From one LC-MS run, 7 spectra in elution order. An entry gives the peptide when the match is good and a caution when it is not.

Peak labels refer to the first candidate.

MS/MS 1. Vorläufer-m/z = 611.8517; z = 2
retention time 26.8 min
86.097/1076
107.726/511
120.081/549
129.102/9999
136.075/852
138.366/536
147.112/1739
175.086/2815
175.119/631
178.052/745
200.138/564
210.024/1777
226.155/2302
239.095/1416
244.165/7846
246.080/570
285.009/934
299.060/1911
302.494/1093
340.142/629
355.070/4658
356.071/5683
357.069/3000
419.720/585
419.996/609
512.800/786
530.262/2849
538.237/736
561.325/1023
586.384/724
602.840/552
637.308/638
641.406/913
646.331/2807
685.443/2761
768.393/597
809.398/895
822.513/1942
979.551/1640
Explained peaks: y1 147.112 | y2 244.165 | y5 586.384 | y7 822.513 | y8++ 512.800 | y9++ 561.325 | b4 538.237 | b5 637.308 | b8 979.551 | y1-H2O 129.102 | y2-H2O 226.155 | prec-H2O++ 602.840 | Imm-L/I 86.097
Candidates:
#1 TPW(+15.99)HVTIKPK (more likely than not, 75%)
Precursor neutral mass: 1221.689 Da

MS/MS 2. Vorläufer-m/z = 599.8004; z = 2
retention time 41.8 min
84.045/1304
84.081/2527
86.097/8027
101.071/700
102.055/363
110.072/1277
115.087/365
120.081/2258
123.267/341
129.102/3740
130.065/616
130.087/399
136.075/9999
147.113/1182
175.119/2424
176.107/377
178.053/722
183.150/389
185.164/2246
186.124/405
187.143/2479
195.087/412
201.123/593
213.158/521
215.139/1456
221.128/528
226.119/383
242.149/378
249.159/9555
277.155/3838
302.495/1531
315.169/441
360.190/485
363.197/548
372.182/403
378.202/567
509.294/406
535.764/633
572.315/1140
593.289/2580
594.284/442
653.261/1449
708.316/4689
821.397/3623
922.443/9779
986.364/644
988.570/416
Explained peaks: y1 175.119 | y3 363.197 | y5 593.289 | y6 708.316 | y7 821.397 | y8 922.443 | b2 277.155 | b3 378.202 | b3-H2O 360.190 | a2 249.159 | int LT-CO 187.143 | int LT 215.139 | Imm-E-H2O 84.045 | Imm-L/I 86.097 | Imm-E 102.055 | Imm-Y 136.075
Candidates:
#1 YLTLN(+0.98)TESTR (highly likely, 90%)
Mods: deamidation on N5
Theoretical neutral mass: 1197.5877 Da
Protein match: Cholinesterase (BCHE, P06276)
Precursor neutral mass: 1197.586 Da

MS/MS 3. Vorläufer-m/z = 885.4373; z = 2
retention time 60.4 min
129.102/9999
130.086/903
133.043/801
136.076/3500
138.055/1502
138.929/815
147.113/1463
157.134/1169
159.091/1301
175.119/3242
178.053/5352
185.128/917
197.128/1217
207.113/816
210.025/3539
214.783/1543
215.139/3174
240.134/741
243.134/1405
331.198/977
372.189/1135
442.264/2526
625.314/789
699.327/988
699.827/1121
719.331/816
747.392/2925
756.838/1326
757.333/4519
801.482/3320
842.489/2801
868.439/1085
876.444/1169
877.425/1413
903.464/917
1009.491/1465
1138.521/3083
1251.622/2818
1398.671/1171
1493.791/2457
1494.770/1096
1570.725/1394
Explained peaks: y1 175.119 | y8 1009.491 | y9 1138.521 | y10 1251.622 | y11 1398.671 | y13 1570.725 | b4 372.189 | b3-NH3 240.134 | prec-H2O++ 876.444 | Imm-Y 136.076
Candidates:
#1 KAGDFLEANYMNLQR (highly likely, 90%)
Mods: none
Theoretical neutral mass: 1768.8567 Da
Protein match: Complement C3 (C3, P01024)
Precursor neutral mass: 1768.860 Da

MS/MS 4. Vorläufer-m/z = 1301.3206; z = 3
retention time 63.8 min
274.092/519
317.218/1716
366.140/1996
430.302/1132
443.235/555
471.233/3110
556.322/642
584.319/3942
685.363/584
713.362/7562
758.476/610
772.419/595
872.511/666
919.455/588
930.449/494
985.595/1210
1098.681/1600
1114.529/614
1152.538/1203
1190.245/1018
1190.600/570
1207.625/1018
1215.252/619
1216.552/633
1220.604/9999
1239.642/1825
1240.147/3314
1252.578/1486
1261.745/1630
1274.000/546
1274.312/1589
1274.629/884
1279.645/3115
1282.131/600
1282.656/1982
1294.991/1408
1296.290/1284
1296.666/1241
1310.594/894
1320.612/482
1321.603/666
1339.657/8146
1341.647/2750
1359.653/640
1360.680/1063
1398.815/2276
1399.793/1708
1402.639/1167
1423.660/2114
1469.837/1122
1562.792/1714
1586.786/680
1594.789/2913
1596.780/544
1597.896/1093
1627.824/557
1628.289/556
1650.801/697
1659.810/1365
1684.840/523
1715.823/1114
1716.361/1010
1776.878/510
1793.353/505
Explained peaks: y3 317.218 | y4 430.302 | y8 758.476 | y9 872.511 | y10 985.595 | y11 1098.681 | y12 1261.745 | y13 1398.815 | y14 1469.837 | y15 1597.896 | y23++ 1239.642 | y25++ 1360.680 | y29++ 1594.789 | b4 471.233 | b5 584.319 | b6 713.362 | b11 1310.594 | b12 1423.660 | b20++ 1152.538 | b21++ 1216.552 | b23++ 1320.612 | y29-CH4SO++ 1562.792 | y30-NH3++ 1650.801 | a4 443.235 | a5 556.322 | a6 685.363 | prec-CH4SO+++ 1279.645 | prec-H2O+++ 1294.991 | y23++ M+1 1240.147
Candidates:
#1 SFVHLEPM(+15.99)SHELPC(+57.02)GHTQTVQAHYILNGGTLLGLK picked at isotope +1 (more likely than not, 70%)
#2 SFVHLEPM(+15.99)SHELPC(+57.02)GHTQ(+0.98)TVQAHYILNGGTLLGLK (less likely, 15%)
Deamidation and a 13C precursor both add about 1 Da.
Protein match: Alpha-2-macroglobulin (A2M, P01023)
Precursor neutral mass: 3900.940 Da (M+1 peak)

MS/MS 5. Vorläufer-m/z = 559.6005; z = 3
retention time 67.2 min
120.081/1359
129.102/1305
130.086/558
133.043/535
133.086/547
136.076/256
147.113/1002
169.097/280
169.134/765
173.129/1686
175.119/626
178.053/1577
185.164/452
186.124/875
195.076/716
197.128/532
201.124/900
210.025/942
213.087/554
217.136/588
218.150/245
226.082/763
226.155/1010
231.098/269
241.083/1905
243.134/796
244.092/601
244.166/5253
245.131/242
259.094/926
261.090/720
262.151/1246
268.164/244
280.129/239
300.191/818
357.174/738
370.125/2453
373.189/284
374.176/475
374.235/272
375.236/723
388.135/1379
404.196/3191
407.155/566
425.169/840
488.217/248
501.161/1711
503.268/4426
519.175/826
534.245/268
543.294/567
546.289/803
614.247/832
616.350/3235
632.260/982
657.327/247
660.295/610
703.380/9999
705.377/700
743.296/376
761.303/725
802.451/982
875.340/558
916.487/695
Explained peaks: y1 147.113 | y2 244.166 | y3 404.196 | y4 503.268 | y5 616.350 | y6 703.380 | y7 802.451 | y8 916.487 | b2 259.094 | b3 388.135 | b4 519.175 | b5 632.260 | b6 761.303 | b7 875.340 | y1-H2O 129.102 | y1-NH3 130.086 | y2-H2O 226.155 | b2-H2O 241.083 | b3-H2O 370.125 | b4-H2O 501.161 | b5-H2O 614.247 | b6-H2O 743.296 | a2 231.098 | int SL-CO 173.129 | int SL 201.124 | int ML-CO 217.136 | int EN-H2O 226.082 | int LE 243.134 | int EN 244.092 | int ML 245.131 | int EM 261.090 | int VSL 300.191 | int LEN 357.174 | int LVC(+57.02) 373.189 | int EML 374.176 | int MLEN 488.217 | Imm-C(cam) 133.043
Candidates:
#1 EEEMLENVSLVC(+57.02)PK (almost certain, 99%)
Mods: carbamidomethylation on C12
Theoretical neutral mass: 1675.7797 Da
Protein match: Apolipoprotein B-100 (APOB, P04114)
Precursor neutral mass: 1675.780 Da

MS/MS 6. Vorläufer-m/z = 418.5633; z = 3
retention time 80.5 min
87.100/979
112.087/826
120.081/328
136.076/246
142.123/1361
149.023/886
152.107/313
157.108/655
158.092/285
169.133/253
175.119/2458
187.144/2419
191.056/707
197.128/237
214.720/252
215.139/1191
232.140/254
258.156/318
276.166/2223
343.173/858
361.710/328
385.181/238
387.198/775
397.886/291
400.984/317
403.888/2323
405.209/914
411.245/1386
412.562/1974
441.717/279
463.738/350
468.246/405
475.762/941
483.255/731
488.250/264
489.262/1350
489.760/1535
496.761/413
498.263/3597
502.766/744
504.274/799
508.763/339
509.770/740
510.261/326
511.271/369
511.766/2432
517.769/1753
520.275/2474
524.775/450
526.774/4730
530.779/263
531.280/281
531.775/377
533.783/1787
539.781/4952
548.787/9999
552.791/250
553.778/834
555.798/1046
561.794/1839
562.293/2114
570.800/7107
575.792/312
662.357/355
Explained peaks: none
Candidates: unassigned
Precursor neutral mass: 1252.668 Da

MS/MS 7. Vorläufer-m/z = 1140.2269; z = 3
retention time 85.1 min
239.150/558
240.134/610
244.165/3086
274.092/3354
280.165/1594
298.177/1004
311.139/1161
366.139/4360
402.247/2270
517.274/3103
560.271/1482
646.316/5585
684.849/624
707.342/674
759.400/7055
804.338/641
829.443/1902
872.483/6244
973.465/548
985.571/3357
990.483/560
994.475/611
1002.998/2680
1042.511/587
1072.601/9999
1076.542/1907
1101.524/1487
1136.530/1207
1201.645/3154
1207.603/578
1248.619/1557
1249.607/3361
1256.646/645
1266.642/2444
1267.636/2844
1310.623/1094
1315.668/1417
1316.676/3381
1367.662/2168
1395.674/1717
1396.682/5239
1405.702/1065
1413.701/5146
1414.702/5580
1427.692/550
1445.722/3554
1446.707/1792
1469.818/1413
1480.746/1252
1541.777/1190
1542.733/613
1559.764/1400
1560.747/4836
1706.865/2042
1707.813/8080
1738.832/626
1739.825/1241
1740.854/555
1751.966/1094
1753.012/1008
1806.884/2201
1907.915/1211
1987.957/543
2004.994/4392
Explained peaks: y3 402.247 | y4 517.274 | y5 646.316 | y6 759.400 | y7 872.483 | y8 985.571 | y9 1072.601 | y10 1201.645 | y11 1316.676 | y12 1445.722 | y13 1560.747 | y14 1707.813 | y15 1806.884 | y16 1907.915 | y17 2004.994 | y17++ 1002.998 | y18++ 1076.542 | b8 990.483 | b10 1266.642 | b11 1413.701 | y12-H2O 1427.692 | y13-H2O 1542.733 | y17-NH3 1987.957 | y17-NH3++ 994.475 | b2-H2O 239.150 | b2-NH3 240.134 | b8-NH3 973.465 | b9-NH3 1136.530 | b10-H2O 1248.619 | b10-NH3 1249.607 | b11-NH3 1396.682 | b17-H2O++ 1042.511 | int PTV-H2O 280.165 | int PTV 298.177 | int FY 311.139 | int PTVFD 560.271 | b10 M+1 1267.636 | b11 M+1 1414.702
Candidates:
#1 QKDVDKEFYLFPTVFDEN(+0.98)ESLLLEDNIR picked at isotope +1 (highly likely, 85%)
Mods: deamidation on N18
Theoretical neutral mass: 3416.6664 Da
Protein match: Ceruloplasmin (CP, P00450)
Precursor neutral mass: 3417.659 Da (M+1 peak)

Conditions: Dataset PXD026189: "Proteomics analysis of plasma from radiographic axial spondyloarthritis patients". This sample is of Homo sapiens origin. Conditions of this sample: material: depleted plasma; time: baseline; treatment: none (pre-treatment); clinical group: axial spondyloarthritis, responder. The enzyme used for digestion was trypsin. The measurements were made on Q Exactive HF.